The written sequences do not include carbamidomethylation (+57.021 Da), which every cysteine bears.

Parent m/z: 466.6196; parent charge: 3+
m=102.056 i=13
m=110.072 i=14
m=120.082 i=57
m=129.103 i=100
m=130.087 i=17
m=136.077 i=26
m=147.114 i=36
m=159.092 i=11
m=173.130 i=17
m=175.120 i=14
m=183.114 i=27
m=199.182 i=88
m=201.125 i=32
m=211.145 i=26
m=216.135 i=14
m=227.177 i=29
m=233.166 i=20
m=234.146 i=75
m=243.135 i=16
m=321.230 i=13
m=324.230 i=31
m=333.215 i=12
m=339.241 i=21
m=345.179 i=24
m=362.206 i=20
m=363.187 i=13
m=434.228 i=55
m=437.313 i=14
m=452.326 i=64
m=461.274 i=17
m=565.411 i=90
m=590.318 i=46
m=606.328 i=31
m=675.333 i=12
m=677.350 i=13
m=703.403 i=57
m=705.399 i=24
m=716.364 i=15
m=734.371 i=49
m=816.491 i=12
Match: KPLIIVGSGVAESK - 0.99
Chemical formula: C63H112N16O19 | Mass error: +5.7 ppm | Share of listed intensity explained: 58% | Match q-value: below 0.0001 | Species: Candida albicans
Peak assignments: 102.056 = Imm-E, 129.103 = y1-H2O, 130.087 = y1-NH3, 147.114 = y1, 211.145 = internal PL, 216.135 = y2-H2O, 234.146 = y2, 321.230 = b3-H2O, 324.230 = b6-NH3++, 339.241 = b3, 345.179 = y3-H2O, 363.187 = y3, 434.228 = y4, 437.313 = internal PLII, 452.326 = b4, 565.411 = b5, 590.318 = y6, 677.350 = y7, 716.364 = y8-H2O, 734.371 = y8
Probable second peptide in the scan: IIIEVNTK, 2+, precursor 465.29. Ions: 227.177 = b2, 362.206 = y3, 461.274 = y4, 703.403 = y6, 816.491 = y7

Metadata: This sample is of Candida albicans origin. Protein digestion was performed with trypsin. Setup: LTQ Orbitrap Elite, HCD.